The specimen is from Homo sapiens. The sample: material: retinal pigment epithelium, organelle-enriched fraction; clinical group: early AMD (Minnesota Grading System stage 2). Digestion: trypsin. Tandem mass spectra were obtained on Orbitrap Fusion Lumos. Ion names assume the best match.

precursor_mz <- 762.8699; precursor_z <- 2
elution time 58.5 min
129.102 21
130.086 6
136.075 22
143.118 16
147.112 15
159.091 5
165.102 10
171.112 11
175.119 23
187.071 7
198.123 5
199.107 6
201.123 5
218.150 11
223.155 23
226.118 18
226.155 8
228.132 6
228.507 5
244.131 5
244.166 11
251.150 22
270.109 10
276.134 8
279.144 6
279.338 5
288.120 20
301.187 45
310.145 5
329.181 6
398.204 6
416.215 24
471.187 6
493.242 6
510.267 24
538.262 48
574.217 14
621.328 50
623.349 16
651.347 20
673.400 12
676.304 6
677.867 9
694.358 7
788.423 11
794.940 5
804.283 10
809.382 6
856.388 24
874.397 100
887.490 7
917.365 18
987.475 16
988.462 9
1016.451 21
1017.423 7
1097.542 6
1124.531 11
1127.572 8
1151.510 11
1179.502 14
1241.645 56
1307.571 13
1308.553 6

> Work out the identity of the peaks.
147.112 is y1 | 244.166 is y2 | 301.187 is y3 | 416.215 is y4 | 676.304 is y6 | 874.397 is y8 | 987.475 is y9 | 1124.531 is y10 | 187.071 is b2 | 288.120 is b3 | 538.262 is b5 | 651.347 is b6 | 129.102 is y1-H2O | 130.086 is y1-NH3 | 226.155 is y2-H2O | 398.204 is y4-H2O | 856.388 is y8-H2O | 270.109 is b3-H2O | 510.267 is a5 | 623.349 is a6 | 574.217 is int. PTMEN(deam)

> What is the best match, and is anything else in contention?
GETIHIPTMEN(deam)GPK
Chance of being right: 0.99

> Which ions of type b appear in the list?
b2, b3, b5 and b6.

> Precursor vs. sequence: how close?
With a calculated m/z of 762.8718, the error comes to -2.5 ppm.

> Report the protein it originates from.
Branched-chain-amino-acid aminotransferase, cytosolic (BCAT1, P54687), residues 347 to 360.

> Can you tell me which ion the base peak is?
The ion at m/z 874.397 is y8, corresponding to the last 8 residues (PTMENGPK), charge 1+.